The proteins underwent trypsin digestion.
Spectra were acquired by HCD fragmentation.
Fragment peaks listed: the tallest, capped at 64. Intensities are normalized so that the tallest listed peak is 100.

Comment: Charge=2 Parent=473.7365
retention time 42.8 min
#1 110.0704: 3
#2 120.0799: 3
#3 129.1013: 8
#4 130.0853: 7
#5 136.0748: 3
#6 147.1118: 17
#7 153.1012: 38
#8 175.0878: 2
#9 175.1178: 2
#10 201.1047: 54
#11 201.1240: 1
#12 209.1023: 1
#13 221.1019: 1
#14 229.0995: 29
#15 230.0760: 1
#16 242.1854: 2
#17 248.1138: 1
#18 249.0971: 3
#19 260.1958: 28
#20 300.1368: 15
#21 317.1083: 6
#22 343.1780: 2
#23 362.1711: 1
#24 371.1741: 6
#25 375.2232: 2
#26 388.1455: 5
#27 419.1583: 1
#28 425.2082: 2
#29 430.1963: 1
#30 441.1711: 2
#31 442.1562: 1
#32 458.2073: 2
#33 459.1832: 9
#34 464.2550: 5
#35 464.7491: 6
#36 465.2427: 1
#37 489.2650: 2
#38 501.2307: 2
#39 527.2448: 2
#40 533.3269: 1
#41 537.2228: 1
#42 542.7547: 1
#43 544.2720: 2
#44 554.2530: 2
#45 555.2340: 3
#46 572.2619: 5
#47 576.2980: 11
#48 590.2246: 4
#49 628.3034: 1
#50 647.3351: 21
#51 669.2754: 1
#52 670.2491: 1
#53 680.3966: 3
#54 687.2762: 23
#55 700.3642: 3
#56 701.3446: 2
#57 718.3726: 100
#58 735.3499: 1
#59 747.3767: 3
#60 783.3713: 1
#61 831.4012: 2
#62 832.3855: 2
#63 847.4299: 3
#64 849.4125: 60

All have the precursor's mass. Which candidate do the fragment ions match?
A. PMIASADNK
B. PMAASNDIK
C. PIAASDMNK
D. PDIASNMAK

Choice B (PMAASNDIK). Count the b and y ions that match: 5 for A, 14 for B, 3 for C and 3 for D.

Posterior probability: 0.99
Peak identities: 129.1013 -> y1-H2O+, 130.0853 -> y1-NH3+, 147.1118 -> y1+, 201.1047 -> a2+, 229.0995 -> b2+, 230.0760 -> int(ND), 242.1854 -> y2-H2O+, 260.1958 -> y2+, 300.1368 -> b3+, 317.1083 -> int(SND), 343.1780 -> a4+, 371.1741 -> b4+, 375.2232 -> y3+, 388.1455 -> int(ASND), 425.2082 -> y8++, 458.2073 -> b5+, 489.2650 -> y4+, 576.2980 -> y5+, 647.3351 -> y6+, 670.2491 -> b7-NH3+, 687.2762 -> b7+, 700.3642 -> y7-H2O+, 701.3446 -> y7-NH3+, 718.3726 -> y7+, 831.4012 -> y8-H2O+, 832.3855 -> y8-NH3+, 849.4125 -> y8+